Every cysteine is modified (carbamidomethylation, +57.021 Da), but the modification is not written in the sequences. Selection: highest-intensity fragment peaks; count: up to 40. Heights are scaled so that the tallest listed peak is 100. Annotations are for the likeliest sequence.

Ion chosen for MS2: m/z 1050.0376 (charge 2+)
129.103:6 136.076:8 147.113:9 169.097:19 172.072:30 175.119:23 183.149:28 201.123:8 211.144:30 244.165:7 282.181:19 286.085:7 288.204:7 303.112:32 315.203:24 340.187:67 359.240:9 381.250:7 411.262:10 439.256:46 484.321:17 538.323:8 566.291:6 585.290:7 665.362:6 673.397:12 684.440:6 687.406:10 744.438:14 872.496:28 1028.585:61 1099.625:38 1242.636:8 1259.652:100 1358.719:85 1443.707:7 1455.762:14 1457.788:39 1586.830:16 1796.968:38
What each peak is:
y(1) +R: 175.119
y(2) +L: 288.204
y(3) +A: 359.240
y(6) +SNL: 673.397
y(7) +A: 744.438
y(8) +Q: 872.496
y(10) +GV: 1028.585
y(11) +A: 1099.625
y(12) +C: 1259.652
y(13) +V: 1358.719
y(14) +V: 1457.788
y(15) +E: 1586.830
y(17) +PL: 1796.968
b(2) +NG: 172.072
b(3) +M: 303.112
y(12)-NH3: 1242.636
b(3)-NH3: 286.085
int(PL-CO): 183.149
int(PL): 211.144
int(PLE): 340.187
int(PLEV): 439.256
int(PLEVV): 538.323
Match: NGMPLEVVCAGVQASNLALR
Posterior probability: 99%
Formula: C88H151N27O28S2 | Monoisotopic mass: 2098.0663 Da | Share of listed intensity explained: 79% | Neutral mass: 2098.061 Da

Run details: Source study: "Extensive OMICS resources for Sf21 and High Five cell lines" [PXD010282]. Species listed for the study: Spodoptera frugiperda and Trichoplusia ni. Proteins were subjected to digestion with trypsin. Note that fragments of known charge are reported as if singly charged.